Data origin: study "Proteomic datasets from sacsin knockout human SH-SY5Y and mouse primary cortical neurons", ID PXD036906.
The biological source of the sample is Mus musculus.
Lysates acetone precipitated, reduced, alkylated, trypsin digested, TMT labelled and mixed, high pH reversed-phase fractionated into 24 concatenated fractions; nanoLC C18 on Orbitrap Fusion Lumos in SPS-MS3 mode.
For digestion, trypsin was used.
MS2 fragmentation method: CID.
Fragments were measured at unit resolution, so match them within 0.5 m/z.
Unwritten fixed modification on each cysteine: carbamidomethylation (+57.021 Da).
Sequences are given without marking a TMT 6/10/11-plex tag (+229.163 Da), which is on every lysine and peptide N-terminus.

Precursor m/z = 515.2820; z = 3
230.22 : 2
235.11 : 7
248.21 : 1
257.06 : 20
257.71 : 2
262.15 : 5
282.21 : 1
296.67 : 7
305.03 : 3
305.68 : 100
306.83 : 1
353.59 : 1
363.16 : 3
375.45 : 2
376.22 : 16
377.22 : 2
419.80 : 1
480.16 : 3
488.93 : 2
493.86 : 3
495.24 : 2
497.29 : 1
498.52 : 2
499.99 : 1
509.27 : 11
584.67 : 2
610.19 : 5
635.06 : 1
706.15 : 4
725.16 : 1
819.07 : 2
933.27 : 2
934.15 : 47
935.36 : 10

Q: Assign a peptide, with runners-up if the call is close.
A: SCTGALDPHK (prob. 0.99)

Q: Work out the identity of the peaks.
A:
376.22 → y1
257.06 → y2²⁺
610.19 → y3
305.68 → y3²⁺
363.16 → y4²⁺
706.15 → b5
934.15 → b7
509.27 → prec-H2O³⁺
377.22 → y1 13C

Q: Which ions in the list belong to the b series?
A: b5 and b7.

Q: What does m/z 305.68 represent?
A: Ion: y3²⁺. m/z: 305.68. Corresponds to the last 3 residues (PHK), charge 2+.

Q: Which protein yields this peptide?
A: tRNA (adenine(58)-N(1))-methyltransferase non-catalytic subunit TRM6 (Trmt6, Q8CE96), residues 472 to 481.

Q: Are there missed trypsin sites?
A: Missed cleavages: none.